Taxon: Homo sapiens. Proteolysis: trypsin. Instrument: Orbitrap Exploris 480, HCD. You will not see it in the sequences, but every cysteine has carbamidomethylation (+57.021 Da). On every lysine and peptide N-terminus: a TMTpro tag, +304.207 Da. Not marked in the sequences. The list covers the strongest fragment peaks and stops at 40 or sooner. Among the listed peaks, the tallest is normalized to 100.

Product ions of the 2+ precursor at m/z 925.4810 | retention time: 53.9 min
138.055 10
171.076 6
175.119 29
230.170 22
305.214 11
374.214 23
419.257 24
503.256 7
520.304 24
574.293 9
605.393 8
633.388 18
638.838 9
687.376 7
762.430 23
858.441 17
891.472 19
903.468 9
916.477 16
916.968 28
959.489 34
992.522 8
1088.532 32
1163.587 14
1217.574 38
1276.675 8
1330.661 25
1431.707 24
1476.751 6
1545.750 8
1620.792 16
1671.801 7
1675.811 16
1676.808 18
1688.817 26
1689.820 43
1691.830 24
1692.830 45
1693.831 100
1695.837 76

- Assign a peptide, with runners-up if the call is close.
  1) NTIEETGNLAEQAR, 99%

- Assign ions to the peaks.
  y11 = 1217.574 | y9 = 959.489 | y10 = 1088.532 | y1 = 175.119 | parent-NH3(2+) = 916.968 | y12 = 1330.661 | b2 = 520.304 | y13 = 1431.707 | b1 = 419.257 | y3 = 374.214 | b4 = 762.430 | b5 = 891.472 | b3 = 633.388 | y8 = 858.441 | parent-H2O(2+) = 916.477 | b8 = 1163.587 | whole tag = 305.214 | y5 = 574.293 | b9 = 1276.675 | b6 = 992.522 | a3 = 605.393 | y4 = 503.256 | y6 = 687.376 | b11 = 1476.751

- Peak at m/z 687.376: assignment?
  You are looking at y6 at m/z 687.376, which corresponds to the last 6 residues (LAEQAR), charge 1+.

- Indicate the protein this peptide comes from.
  Laminin subunit gamma-1 (LAMC1, P11047), residues 1122 to 1135.

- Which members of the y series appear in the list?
  y1, y3, y4, y5, y6, y8, y9, y10, y11, y12 and y13.

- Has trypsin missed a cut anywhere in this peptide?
  Missed sites: 0.